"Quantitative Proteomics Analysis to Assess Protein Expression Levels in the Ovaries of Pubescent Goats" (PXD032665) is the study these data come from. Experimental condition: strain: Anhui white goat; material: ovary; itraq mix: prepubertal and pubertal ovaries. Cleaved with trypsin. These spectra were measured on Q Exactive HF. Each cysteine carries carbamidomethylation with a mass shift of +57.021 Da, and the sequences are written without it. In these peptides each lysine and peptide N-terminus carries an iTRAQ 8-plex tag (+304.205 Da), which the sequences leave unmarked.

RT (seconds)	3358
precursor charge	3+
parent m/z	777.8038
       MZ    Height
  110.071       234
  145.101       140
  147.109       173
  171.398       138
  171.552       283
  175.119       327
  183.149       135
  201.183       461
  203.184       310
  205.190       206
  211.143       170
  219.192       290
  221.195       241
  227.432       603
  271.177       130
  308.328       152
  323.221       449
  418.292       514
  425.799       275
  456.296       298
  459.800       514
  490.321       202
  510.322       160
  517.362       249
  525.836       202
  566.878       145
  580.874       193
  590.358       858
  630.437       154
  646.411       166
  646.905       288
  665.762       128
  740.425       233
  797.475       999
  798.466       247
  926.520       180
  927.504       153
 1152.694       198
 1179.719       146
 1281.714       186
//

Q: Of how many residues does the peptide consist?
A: Residue count: 15.

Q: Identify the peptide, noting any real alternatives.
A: LKEAELLEPLMPAIR - 0.99

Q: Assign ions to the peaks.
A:
- 175.119: y1
- 183.149: int(PL-CO)
- 211.143: int(PL)
- 271.177: y2-NH3
- 418.292: b1
- 425.799: b2++
- 456.296: y4
- 490.321: b3++
- 525.836: b4++
- 590.358: b5++
- 646.905: b6++
- 797.475: y7
- 926.520: y8
- 1152.694: y10
- 1179.719: b5
- 1281.714: y11

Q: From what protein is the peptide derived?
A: Coatomer subunit beta (COPB1, A0A452EUP0), residues 127 to 141; number of other genes with the same peptide: 2.

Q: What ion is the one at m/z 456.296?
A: The annotation at m/z 456.296 is y4, which stands for the last 4 residues (PAIR), charge 1+.

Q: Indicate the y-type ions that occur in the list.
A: y1, y4, y7, y8, y10 and y11.

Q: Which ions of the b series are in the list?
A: b1, b2, b3, b4, b5 and b6.